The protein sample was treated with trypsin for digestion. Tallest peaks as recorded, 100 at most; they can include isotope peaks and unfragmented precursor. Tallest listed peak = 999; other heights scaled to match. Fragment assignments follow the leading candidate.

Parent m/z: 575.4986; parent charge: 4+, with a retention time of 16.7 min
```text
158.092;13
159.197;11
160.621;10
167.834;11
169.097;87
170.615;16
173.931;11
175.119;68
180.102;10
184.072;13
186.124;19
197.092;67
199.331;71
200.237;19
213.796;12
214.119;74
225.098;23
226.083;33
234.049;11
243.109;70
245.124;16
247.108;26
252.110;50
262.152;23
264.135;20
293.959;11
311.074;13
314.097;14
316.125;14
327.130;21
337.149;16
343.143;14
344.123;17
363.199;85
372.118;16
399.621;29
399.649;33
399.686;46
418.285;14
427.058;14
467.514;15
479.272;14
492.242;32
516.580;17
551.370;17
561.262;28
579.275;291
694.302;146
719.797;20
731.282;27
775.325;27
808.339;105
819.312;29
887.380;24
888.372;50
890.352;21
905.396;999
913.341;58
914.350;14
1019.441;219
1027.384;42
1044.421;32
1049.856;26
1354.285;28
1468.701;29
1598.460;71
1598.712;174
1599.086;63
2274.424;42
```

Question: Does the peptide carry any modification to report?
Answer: No reportable modification.

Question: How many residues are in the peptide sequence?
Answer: The peptide is 20 residues long.

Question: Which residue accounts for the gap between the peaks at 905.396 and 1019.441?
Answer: Peak-to-peak difference 114.045; matches asparagine (N), residue mass 114.043.

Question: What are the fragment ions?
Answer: 175.119 = y(1) +R, 262.152 = y(2) +S, 363.199 = y(3) +T, 492.242 = y(4) +E, 579.275 = y(5) +S, 694.302 = y(6) +D, 808.339 = y(7) +N, 905.396 = y(8) +P, 1019.441 = y(9) +N, 214.119 = b(2) +VN, 158.092 = y(1)-NH3, 245.124 = y(2)-NH3, 561.262 = y(5)-H2O, 887.380 = y(8)-H2O, 888.372 = y(8)-NH3, 719.797 = y(13)-NH3 2+, 197.092 = b(2)-NH3, 186.124 = a(2), 225.098 = internal SH, 243.109 = internal NQ, 252.110 = internal HN, 327.130 = internal PND

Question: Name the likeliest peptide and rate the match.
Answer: {"VNQYDSHNNAHNPNDSETSR": "99%"}

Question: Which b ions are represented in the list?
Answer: b2.